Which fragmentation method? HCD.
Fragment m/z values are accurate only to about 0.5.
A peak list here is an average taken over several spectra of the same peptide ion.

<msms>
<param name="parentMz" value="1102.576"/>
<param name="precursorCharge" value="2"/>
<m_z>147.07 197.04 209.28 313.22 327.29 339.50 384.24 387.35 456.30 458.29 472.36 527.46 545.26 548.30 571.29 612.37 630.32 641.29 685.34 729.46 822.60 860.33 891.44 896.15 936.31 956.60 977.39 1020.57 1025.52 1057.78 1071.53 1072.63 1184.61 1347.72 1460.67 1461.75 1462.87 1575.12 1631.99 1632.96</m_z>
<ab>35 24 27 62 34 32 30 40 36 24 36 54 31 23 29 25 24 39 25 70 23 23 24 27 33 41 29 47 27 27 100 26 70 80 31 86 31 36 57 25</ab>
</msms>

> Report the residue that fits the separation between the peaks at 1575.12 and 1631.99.
Observed difference: 56.87. Matching residue: glycine (G). Residue mass: 57.02.

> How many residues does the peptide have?
The peptide is 22 residues long.

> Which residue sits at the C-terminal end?
K, lysine.

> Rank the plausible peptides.
SGVSLEGINYLDGGISDAIPVK (secure, 99%)

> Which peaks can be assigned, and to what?
147.07: y1+ +K, 456.30: y4+ +IPV, 527.46: y5+ +A, 729.46: y7+ +SD, 956.60: y10+ +GGI, 1071.53: y11+ +D, 1184.61: y12+ +L, 1347.72: y13+ +Y, 1461.75: y14+ +N, 1575.12: y15+ +I, 1631.99: y16+ +G, 630.32: b7+, 1020.57: b10+ +INY, 313.22: b4-H2O+, 612.37: b7-H2O+, 545.26: a6+, 1072.63: y11+ 13C, 1462.87: y14+ 13C, 1632.96: y16+ 13C

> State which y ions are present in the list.
y1, y4, y5, y7, y10, y11, y12, y13, y14, y15 and y16.

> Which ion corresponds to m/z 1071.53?
The annotation at m/z 1071.53 is y11+, which stands for the last 11 residues (DGGISDAIPVK), charge 1+.

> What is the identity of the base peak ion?
The peak at m/z 1071.53 is assigned to y11+, which represents the last 11 residues (DGGISDAIPVK), charge 1+.

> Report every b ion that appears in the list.
b7 and b10.